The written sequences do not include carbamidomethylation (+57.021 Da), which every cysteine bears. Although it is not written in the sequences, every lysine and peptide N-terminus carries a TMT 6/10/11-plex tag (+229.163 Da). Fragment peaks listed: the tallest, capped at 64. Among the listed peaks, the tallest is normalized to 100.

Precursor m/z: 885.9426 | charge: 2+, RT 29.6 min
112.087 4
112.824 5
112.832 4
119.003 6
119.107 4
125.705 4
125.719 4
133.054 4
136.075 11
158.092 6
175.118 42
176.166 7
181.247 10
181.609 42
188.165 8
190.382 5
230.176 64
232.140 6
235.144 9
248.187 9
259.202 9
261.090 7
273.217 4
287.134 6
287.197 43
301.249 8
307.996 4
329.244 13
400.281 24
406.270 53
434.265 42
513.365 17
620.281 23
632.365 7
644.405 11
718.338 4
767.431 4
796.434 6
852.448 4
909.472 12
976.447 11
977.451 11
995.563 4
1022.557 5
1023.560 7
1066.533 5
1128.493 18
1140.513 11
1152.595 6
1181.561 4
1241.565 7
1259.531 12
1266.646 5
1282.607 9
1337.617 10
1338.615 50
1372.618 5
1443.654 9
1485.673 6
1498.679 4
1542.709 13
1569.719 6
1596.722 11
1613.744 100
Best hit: GFPTYGGLEGGAMER
Posterior probability: 99%
PTMs: only the fixed ones
Molecular formula: C75[13C]4H120N19[15N]O24S
Monoisotopic mass: 1769.8610 Da
Precursor error: +5.5 ppm
Explained intensity: 34%
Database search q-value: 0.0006
Protein: Tryptophanase (tnaA, Q8XB34)
Residues: 303-317
Species: Escherichia coli
What each peak is: 406.270 (a2), 287.197 (b1), 175.118 (y1), 434.265 (b2), 620.281 (y6), 909.472 (b7), 136.075 (immonium Y), 977.451 (y10 13C), 976.447 (y10), 1337.617 (y13), 632.365 (b4), 1023.560 (b8 13C), 158.092 (y1-NH3), 287.134 (y2-NH3), 1022.557 (b8), 852.448 (b6), 112.087 (immonium R-NH3)

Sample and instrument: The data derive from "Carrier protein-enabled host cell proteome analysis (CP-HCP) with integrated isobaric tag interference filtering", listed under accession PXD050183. Sample source (organism): Escherichia coli. Sample conditions: strain: DH5-alpha; material: cell lysate digest; medium: LB broth. Protein digestion was performed with trypsin. Note that the data were acquired on Orbitrap Fusion with HCD fragmentation.